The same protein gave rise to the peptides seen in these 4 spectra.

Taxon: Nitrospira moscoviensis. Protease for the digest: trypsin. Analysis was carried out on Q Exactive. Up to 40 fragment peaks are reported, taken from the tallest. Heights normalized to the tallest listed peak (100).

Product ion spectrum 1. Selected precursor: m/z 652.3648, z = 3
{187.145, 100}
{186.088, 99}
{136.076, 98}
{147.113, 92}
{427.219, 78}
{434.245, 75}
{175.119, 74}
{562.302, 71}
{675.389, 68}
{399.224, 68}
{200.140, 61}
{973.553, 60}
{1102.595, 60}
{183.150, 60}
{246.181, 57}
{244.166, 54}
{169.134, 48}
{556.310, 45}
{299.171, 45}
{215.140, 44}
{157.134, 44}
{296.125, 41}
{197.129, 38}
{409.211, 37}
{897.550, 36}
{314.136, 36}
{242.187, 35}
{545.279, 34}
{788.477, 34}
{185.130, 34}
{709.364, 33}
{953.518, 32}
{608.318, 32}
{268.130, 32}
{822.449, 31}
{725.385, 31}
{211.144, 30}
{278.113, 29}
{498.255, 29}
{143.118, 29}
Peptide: (pyro)-QTTLANLKEGQLIQGMVK, probability 90%
Peak identities:
- y1, 147.113
- b4, 427.219
- y4, 434.245
- y5, 562.302
- y6, 675.389
- a4, 399.224
- y9, 973.553
- y10, 1102.595
- y2, 246.181
- int LAN, 299.171
- b3-H2O, 296.125
- b4-H2O, 409.211
- b3, 314.136
- y5-NH3, 545.279
- y7, 788.477
- b7, 725.385
- b5, 498.255

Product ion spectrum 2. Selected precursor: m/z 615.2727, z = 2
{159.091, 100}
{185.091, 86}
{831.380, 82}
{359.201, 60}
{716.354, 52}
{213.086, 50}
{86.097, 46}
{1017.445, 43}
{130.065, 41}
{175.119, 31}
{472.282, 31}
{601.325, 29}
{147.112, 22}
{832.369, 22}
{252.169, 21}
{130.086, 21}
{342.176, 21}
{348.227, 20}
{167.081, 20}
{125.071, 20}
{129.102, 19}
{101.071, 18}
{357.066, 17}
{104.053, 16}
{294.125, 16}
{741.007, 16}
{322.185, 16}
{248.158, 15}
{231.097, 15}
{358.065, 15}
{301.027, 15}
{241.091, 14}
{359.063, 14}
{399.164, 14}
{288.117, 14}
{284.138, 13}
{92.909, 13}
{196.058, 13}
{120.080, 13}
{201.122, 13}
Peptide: DPWDDEIPSR, probability 99%
Peak identities:
- immonium W, 159.091
- a2, 185.091
- y7, 831.380
- y3, 359.201
- y6, 716.354
- b2, 213.086
- immonium L/I, 86.097
- y8, 1017.445
- y1, 175.119
- y4, 472.282
- y5, 601.325
- y3-NH3, 342.176
- b3, 399.164
- int PW, 284.138

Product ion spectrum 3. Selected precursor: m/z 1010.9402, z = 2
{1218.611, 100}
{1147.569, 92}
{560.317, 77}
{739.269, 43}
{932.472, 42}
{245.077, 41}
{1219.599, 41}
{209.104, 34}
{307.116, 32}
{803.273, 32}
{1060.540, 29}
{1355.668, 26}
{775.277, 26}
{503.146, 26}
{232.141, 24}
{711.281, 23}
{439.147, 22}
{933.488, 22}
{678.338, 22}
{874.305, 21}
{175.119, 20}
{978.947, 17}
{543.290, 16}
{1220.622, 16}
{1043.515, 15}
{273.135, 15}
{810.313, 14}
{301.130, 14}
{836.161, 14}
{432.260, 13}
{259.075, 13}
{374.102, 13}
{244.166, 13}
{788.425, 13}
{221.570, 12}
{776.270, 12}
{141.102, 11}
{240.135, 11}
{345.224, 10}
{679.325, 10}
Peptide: (pyro)-QM(ox)DEYHASQGSLDQSLGR, probability 99%
Peak identities:
- y12, 1218.611
- y11, 1147.569
- y5, 560.317
- b6-CH4SO, 739.269
- y9, 932.472
- int DE, 245.077
- int HA, 209.104
- b6, 803.273
- y10, 1060.540
- y13, 1355.668
- a6, 775.277
- b4, 503.146
- y2, 232.141
- b4-CH4SO, 439.147
- y13(2+), 678.338
- b7, 874.305
- y1, 175.119
- y5-NH3, 543.290
- y10-NH3, 1043.515
- int YH-CO, 273.135
- int YH, 301.130
- y4, 432.260
- b2, 259.075
- b3, 374.102
- y7, 788.425
- y3, 345.224

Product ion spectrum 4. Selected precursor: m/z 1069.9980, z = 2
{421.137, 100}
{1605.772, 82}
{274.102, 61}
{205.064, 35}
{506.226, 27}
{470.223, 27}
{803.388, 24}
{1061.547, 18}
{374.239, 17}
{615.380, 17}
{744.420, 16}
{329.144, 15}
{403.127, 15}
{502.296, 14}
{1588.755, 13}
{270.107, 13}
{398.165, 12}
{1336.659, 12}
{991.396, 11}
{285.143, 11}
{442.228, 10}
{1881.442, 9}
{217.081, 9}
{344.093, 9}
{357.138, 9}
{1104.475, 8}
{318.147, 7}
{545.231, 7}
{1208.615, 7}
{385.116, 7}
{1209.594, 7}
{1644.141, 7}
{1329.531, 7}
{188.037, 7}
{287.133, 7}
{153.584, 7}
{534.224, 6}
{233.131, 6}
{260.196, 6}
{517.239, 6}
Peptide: SEGM(ox)IPGDQFSTEELQNLK, probability 99%
Peak identities:
- b4, 421.137
- y14, 1605.772
- b3, 274.102
- int GM(ox), 205.064
- a5, 506.226
- b5-CH4SO, 470.223
- y14(2+), 803.388
- y9, 1061.547
- y3, 374.239
- y5, 615.380
- y6, 744.420
- b4-H2O, 403.127
- y4, 502.296
- y14-NH3, 1588.755
- int PGD, 270.107
- int PGDQ, 398.165
- y11, 1336.659
- b2, 217.081
- b4-CH4SO, 357.138
- int GM(ox)I, 318.147
- int PGDQF, 545.231
- y10, 1208.615
- b5, 534.224
- y2, 260.196

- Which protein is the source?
  Small ribosomal subunit protein bS1 (rpsA, A0A0K2G782).

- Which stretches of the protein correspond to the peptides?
  SEGMIPGDQFSTEELQNLK (54-72), QTTLANLKEGQLIQGMVK (191-208), DPWDDEIPSR (447-456), QMDEYHASQGSLDQSLGR (539-556).

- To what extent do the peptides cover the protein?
  Residues covered: 65; residues in the protein: 569; coverage: 11%.